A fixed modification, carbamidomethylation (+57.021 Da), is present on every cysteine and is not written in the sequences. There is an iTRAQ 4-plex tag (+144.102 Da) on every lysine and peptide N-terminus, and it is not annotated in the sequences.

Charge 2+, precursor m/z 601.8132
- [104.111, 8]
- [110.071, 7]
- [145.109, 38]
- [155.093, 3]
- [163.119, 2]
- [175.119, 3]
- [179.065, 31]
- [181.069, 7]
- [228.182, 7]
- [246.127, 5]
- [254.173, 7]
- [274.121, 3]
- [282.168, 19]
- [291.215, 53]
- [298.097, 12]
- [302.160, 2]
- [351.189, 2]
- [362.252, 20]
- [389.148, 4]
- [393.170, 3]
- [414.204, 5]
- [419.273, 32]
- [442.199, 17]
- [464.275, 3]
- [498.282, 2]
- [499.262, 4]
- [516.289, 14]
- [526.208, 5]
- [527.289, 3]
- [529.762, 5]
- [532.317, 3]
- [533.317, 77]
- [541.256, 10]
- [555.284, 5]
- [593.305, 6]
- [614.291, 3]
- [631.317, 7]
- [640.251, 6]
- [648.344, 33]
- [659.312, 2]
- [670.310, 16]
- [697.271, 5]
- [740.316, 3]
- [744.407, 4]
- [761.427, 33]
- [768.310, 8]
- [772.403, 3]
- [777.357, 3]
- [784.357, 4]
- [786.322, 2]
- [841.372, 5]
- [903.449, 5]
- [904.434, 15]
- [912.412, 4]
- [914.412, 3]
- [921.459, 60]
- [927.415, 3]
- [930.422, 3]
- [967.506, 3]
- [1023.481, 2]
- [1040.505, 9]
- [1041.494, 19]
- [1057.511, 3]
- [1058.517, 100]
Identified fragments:
533.32 → y4
921.46 → y7
291.22 → y1
145.11 → whole tag
761.43 → y6
648.34 → y5
419.27 → y3
362.25 → y2
282.17 → b1
442.20 → b2
670.31 → b4
904.43 → y7-NH3
516.29 → y4-NH3
110.07 → imm. H
254.17 → a1
631.32 → y5-NH3
593.31 → parent-NH3++
841.37 → b6
903.45 → y7-H2O
246.13 → internal-CL-CO
555.28 → b3
414.20 → a2
784.36 → b5
744.41 → y6-NH3
389.15 → internal-CLD
912.41 → b7
527.29 → a3
274.12 → internal-CL
Candidate: HCLDNGAK (secure, 99%)
PTMs: only the fixed ones; Mass error: +0.1 ppm; Bond coverage: 7 of 7

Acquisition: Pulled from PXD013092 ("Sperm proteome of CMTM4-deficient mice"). Source organism: Mus musculus. The proteins had been digested by trypsin. The measurements were made on Q Exactive.